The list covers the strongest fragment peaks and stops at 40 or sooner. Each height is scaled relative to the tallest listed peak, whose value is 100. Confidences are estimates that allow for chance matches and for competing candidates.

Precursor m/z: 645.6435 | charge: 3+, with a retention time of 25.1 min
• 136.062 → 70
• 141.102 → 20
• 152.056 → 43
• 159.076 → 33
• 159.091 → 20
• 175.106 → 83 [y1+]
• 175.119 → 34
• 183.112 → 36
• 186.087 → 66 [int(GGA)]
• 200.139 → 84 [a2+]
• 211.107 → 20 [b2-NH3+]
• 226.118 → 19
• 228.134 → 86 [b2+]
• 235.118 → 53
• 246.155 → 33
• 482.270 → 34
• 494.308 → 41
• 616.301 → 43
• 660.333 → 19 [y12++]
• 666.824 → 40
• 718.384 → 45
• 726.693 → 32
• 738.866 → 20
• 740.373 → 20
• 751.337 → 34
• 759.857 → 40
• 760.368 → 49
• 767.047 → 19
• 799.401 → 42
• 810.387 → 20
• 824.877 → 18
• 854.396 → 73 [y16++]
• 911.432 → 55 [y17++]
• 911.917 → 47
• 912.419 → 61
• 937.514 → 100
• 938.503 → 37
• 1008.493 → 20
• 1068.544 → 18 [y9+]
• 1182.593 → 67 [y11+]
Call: INMEAGHGGASGRFDFLK(fo) (unlikely)
Neutral mass: 1933.909 Da

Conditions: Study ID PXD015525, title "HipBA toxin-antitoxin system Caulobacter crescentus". The sample was sourced from Caulobacter vibrioides NA1000. Cells lysed by pressure disruption, TCA/acetone protein precipitation, Lys-C/trypsin digestion, SCX fractionation, Fe-IMAC phosphopeptide enrichment; nano-LC C18 reversed phase, Q Exactive data-dependent MS/MS, positive mode. The sample: strain: NA1000; material: cells; genotype: wild type; time: exponential phase; medium: PYE; extract: SCX fraction, IMAC phosphopeptide enrichment. Protein digestion was performed with trypsin. The instrument in this experiment was Q Exactive; ions were fragmented by HCD.